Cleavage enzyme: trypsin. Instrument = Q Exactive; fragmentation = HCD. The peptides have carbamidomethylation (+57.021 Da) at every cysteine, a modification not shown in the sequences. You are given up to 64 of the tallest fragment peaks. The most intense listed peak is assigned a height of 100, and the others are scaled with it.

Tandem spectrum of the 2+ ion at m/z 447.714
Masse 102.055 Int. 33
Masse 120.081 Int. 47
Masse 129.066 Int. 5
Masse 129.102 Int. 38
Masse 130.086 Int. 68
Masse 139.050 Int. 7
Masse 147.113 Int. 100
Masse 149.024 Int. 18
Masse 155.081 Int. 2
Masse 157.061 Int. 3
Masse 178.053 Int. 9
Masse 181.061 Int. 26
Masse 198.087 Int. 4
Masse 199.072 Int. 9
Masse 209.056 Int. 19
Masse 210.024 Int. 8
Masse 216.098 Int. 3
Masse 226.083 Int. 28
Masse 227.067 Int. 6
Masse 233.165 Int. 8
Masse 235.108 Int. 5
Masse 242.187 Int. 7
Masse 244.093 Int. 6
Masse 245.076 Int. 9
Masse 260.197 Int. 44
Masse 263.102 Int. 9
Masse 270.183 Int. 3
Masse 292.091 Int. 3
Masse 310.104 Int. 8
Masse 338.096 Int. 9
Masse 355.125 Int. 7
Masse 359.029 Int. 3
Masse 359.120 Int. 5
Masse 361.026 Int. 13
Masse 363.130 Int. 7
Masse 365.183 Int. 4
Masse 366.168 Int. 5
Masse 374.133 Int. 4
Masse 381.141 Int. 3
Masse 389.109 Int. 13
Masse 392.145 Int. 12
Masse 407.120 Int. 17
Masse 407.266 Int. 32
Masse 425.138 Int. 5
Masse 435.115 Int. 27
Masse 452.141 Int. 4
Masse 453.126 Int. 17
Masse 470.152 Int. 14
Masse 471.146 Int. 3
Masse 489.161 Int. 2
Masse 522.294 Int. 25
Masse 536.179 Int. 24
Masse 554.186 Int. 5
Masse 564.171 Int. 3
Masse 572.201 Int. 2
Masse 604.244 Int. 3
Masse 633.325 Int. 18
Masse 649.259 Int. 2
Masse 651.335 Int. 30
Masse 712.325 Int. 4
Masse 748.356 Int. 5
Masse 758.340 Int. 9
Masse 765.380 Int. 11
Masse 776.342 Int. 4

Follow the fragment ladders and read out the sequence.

The precursor sits at m/z 447.714 with charge 2+, so the neutral mass is 893.413 Da.

y series from the C-terminal end, starting value H2O + H+ (19.018):
y1 147.113: +128.095 = K
y2 260.197: +113.084 = L/I
y3 407.266: +147.069 = F
y4 522.294: +115.028 = D
y5 651.335: +129.041 = E
y6 765.380: +114.045 = N
Step from the final y ion to the whole peptide (MH+): 129.04 = E

The match is ENEDFLK (calculated mass 893.413 Da). Note that the steps do not separate L from I.

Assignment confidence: confident
Peaks accounted for:
147.113 → y1
260.197 → y2
407.266 → y3
522.294 → y4
651.335 → y5
765.380 → y6
244.093 → b2
129.102 → y1-H2O
130.086 → y1-NH3
242.187 → y2-H2O
633.325 → y5-H2O
748.356 → y6-NH3
226.083 → b2-H2O
227.067 → b2-NH3
355.125 → b3-H2O
470.152 → b4-H2O
102.055 → a1
216.098 → a2
235.108 → internal-DF-CO
245.076 → internal-ED
263.102 → internal-DF
359.120 → internal-NED
374.133 → internal-EDF-H2O
392.145 → internal-EDF
120.081 → imm F